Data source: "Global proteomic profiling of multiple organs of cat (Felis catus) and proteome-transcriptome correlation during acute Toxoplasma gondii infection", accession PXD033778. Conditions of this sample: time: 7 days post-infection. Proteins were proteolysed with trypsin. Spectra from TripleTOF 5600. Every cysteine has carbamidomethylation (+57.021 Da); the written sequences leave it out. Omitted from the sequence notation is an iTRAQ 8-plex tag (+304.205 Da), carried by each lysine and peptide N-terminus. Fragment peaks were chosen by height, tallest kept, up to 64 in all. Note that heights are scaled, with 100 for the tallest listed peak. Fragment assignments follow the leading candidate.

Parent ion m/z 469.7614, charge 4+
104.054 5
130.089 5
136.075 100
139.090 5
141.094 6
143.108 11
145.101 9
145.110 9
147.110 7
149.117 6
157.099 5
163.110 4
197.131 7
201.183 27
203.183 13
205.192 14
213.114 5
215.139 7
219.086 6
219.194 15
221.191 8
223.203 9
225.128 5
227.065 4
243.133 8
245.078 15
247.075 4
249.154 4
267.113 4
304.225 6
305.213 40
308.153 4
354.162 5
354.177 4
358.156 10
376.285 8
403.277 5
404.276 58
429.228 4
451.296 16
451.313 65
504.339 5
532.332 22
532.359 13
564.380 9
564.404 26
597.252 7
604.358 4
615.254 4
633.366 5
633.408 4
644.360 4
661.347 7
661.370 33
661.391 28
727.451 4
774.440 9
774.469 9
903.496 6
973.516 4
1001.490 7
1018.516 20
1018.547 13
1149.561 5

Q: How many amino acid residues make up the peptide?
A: It contains 10 residues.

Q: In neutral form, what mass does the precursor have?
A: Take the m/z, subtract 1.00728, multiply what remains by 4, and you get 1875.016 Da.

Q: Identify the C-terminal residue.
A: K, lysine.

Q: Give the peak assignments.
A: 451.31 is y(1) +K, 564.40 is y(2) +L, 727.45 is y(3) +Y, 973.52 is y(5) +DM, 404.28 is b(1) +V, 532.33 is b(2) +Q, 661.39 is b(3) +E, 774.47 is b(4) +L, 903.50 is b(5) +E, 1018.55 is b(6) +D, 1149.56 is b(7) +M, 644.36 is b(3)-NH3, 1001.49 is b(6)-NH3, 376.29 is a(1), 504.34 is a(2), 243.13 is internal EL, 358.16 is internal LED, 104.05 is Imm-M, 136.08 is Imm-Y

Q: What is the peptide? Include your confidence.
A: VQELEDMYLK (prob. 99%)

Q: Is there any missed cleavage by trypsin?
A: None.

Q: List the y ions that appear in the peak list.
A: y1, y2, y3 and y5.

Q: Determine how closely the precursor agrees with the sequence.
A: The calculated value is m/z 469.7641, and the resulting error is -5.8 ppm.